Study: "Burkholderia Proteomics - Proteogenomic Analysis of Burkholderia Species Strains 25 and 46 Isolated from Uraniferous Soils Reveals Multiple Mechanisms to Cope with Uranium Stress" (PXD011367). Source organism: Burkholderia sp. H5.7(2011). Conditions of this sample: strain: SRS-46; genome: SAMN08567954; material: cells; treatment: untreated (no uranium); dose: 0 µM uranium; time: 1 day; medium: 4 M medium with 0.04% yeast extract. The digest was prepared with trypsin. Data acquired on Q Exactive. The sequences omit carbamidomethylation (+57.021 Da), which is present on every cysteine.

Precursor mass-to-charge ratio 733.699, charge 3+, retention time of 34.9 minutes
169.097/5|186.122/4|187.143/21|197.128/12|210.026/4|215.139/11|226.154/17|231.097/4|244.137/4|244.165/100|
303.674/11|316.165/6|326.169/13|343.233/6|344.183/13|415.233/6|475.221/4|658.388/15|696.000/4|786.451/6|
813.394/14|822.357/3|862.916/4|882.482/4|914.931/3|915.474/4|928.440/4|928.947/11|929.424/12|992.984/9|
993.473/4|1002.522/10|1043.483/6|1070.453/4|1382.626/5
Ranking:
1. ITEMVHNEDKSEGAPAFVPK: 99%
Monoisotopic mass: 2198.0678 Da; Share of listed intensity explained: 79%; Cleavages seen: 10 of 19; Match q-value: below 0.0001; Measured neutral mass: 2198.075 Da; Residues the ladder does not order: H6-K10, S11-E12, G13-A14, P15-F17, P19-K20
Peaks accounted for:
169.097/5 int. AP|186.122/4 n/a|187.143/21 a2|197.128/12 b2-H2O|210.026/4 n/a|215.139/11 b2|226.154/17 y2-H2O|231.097/4 int. TE|244.137/4 n/a|244.165/100 y2|
303.674/11 n/a|316.165/6 int. PAF|326.169/13 b3-H2O|343.233/6 y3|344.183/13 b3|415.233/6 int. PAFV|475.221/4 b4|658.388/15 y6|696.000/4 y19+++|786.451/6 y8|
813.394/14 y15++|822.357/3 n/a|862.916/4 n/a|882.482/4 n/a|914.931/3 n/a|915.474/4 n/a|928.440/4 y17++|928.947/11 n/a|929.424/12 n/a|992.984/9 y18++|
993.473/4 n/a|1002.522/10 y10|1043.483/6 y19++|1070.453/4 n/a|1382.626/5 n/a